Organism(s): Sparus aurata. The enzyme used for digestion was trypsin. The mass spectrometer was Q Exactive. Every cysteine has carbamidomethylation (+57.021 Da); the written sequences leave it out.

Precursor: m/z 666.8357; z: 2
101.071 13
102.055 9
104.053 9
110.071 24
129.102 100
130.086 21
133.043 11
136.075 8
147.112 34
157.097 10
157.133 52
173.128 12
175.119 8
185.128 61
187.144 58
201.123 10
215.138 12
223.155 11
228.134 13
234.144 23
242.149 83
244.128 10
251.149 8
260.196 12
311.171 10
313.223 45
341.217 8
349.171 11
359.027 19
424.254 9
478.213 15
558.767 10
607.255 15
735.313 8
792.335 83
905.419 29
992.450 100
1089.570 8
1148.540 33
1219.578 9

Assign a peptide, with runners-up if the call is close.
- LAGVSLGQEEDSK (confidence 0.99)

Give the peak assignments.
101.071,Q immonium
102.055,E immonium
129.102,y1-18
130.086,y1-17
147.112,y1
157.097,int GV
157.133,a2
173.128,int SL-28
185.128,b2
201.123,int SL
228.134,int AGV
234.144,y2
242.149,b3
244.128,int GVS
313.223,a4
341.217,b4
349.171,y3
478.213,y4
607.255,y5
735.313,y6
792.335,y7
905.419,y8
992.450,y9
1148.540,y11
1219.578,y12

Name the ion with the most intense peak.
What appears at m/z 992.450 is y9, namely the last 9 residues (SLGQEEDSK), charge 1+.

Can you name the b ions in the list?
b2, b3 and b4.

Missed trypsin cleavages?
No missed sites.